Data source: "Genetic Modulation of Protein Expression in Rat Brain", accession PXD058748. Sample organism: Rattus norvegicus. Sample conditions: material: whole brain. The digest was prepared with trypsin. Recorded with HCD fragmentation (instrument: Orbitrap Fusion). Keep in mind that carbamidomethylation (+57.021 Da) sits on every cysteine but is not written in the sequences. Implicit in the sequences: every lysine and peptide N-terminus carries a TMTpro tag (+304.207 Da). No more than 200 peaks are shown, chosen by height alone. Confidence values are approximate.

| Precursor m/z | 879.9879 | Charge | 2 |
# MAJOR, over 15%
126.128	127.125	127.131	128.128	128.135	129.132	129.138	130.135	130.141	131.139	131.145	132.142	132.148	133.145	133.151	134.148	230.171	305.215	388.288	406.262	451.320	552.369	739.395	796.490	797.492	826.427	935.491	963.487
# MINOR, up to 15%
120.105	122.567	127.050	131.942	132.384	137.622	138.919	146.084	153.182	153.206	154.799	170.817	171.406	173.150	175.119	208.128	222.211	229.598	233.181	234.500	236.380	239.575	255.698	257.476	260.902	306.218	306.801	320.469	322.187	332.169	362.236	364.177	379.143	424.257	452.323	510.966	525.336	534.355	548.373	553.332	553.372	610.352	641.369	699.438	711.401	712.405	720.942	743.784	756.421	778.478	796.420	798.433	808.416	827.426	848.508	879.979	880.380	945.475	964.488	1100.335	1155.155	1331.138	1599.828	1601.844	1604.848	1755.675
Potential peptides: {"TFGESHPFTK": "99%"}
Formula: C69[13C]14H125N15[15N]4O22; Calculated monoisotopic mass: 1757.9598 Da; Explained intensity: 83%; Backbone bonds with an ion: 9 of 9; Order taken from the database: none
Assignments:
126.128: reporter
127.125: reporter
127.131: reporter
128.128: reporter
128.135: reporter
129.132: reporter
129.138: reporter
130.135: reporter
130.141: reporter
131.139: reporter
131.145: reporter
132.142: reporter
132.148: reporter
133.145: reporter
133.151: reporter
134.148: reporter
305.215: whole tag
306.218: whole tag isotope
406.262: b1
451.320: y1
452.323: y1 isotope
525.336: a2
534.355: y2-H2O
552.369: y2
553.332: b2
553.372: y2 isotope
610.352: b3
699.438: y3
711.401: a4
712.405: a4 isotope
739.395: b4
778.478: y4-H2O
796.490: y4
797.492: y4 isotope
798.433: a5
808.416: b5-H2O
826.427: b5
827.426: b5 isotope
935.491: a6
945.475: b6-H2O
963.487: b6
964.488: b6 isotope